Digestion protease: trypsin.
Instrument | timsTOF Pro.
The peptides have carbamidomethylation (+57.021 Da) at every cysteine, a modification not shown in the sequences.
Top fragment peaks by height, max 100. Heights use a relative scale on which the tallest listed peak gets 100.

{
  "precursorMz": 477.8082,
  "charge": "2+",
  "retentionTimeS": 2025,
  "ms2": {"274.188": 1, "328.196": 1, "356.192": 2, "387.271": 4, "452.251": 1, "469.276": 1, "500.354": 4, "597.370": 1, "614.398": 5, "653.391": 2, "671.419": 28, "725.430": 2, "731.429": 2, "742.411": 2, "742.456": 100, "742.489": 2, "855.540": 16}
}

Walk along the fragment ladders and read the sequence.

Precursor m/z 477.8082 at 2+ works out to 953.602 Da neutral mass.

For the y series, read from the C-terminus and start from water plus a proton (19.018):
y2 274.188: +255.170 = a gap consistent with R + V
y3 387.271: +113.083 = L/I
y4 500.354: +113.083 = L/I
y5 614.398: +114.044 = N
y6 671.419: +57.021 = G
y7 742.456: +71.037 = A
y8 855.540: +113.084 = L/I
Step from the final y ion to the whole peptide (MH+): 99.07 = V

Partial sequence: VLAGNLL[255.170]. Read L as L or I.

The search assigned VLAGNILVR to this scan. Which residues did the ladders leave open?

- VR: calculated 255.170, observed 255.170
Calculated mass 953.602 Da; observed 953.602 Da.

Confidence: high
Peak annotations: 274.188 -> y2; 356.192 -> internal LAGN; 387.271 -> y3; 500.354 -> y4; 597.370 -> y5-NH3; 614.398 -> y5; 671.419 -> y6; 725.430 -> y7-NH3; 742.456 -> y7; 855.540 -> y8